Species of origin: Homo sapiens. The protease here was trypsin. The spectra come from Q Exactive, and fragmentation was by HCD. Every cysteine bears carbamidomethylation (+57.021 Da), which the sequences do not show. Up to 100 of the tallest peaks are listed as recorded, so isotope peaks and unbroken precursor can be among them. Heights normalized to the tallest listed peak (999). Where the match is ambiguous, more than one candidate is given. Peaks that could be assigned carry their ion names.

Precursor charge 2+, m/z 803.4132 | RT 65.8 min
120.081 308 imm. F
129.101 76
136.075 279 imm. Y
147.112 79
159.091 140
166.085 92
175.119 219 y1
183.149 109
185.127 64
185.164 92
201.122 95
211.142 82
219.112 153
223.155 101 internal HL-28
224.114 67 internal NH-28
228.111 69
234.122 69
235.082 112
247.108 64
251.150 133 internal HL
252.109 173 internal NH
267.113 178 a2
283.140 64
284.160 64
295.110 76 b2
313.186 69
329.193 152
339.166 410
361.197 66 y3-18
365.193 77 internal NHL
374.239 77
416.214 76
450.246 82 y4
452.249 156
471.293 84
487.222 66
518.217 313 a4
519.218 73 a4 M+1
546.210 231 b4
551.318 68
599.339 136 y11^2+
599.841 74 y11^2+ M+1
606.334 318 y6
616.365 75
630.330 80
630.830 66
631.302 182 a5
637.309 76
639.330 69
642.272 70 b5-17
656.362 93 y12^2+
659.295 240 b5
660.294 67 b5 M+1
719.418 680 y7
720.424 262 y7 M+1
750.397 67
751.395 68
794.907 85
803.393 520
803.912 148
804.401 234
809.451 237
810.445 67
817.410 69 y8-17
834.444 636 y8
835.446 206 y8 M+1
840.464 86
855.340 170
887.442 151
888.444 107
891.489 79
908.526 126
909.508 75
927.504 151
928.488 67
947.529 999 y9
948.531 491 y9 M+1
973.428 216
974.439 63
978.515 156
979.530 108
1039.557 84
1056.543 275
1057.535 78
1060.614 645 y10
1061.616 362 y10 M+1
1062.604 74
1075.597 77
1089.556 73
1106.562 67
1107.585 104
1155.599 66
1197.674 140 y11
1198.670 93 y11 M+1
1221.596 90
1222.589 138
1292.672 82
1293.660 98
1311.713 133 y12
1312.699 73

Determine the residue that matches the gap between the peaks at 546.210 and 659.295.
Gap 113.085: leucine or isoleucine (L/I), residue mass 113.084.

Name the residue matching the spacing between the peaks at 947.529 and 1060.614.
The interval measures 113.085 and matches leucine or isoleucine (L/I), residue mass 113.084.

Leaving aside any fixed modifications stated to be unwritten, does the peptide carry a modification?
None to report.

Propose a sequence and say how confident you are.
YMNHLIDIGVAGFR (confident, 99%)

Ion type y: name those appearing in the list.
y1, y4, y6, y7, y8, y9, y10, y11 and y12.

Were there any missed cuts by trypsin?
None.

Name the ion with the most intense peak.
Ion y9 is the peak at m/z 947.529: the last 9 residues (IDIGVAGFR), charge 1+.